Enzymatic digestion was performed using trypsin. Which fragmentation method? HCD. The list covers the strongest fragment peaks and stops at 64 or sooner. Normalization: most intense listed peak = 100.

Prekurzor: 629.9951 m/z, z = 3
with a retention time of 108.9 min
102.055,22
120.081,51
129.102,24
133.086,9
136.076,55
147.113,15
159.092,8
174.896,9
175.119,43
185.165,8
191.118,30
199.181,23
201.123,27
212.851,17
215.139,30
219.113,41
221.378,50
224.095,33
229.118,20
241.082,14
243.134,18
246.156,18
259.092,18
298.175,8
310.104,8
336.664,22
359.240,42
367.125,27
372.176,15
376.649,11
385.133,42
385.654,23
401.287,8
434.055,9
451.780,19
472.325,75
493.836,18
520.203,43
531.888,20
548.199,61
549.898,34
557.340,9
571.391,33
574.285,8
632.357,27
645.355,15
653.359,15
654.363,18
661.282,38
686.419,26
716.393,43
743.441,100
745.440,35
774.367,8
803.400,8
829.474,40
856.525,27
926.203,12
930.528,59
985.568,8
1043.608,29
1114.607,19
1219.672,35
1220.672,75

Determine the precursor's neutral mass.
M = (m/z − 1.00728) × 3 = 1886.963 Da.

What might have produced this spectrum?
[-17.0265]-QESGYLIEEIGDVLLAR 99%

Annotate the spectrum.
y7 (743.44); y4 (472.33); b5 (548.20); imm(Y) (136.08); a5 (520.20); y1 (175.12); b4 (385.13); y3 (359.24); b6 (661.28); y5 (571.39); b4-H2O (367.13); y8 (856.53); y6 (686.42); imm(E) (102.06); y10 (1114.61); y2 (246.16); int IEE (372.18); b2 (241.08); b3-H2O (310.10); y9 (985.57); b7 (774.37)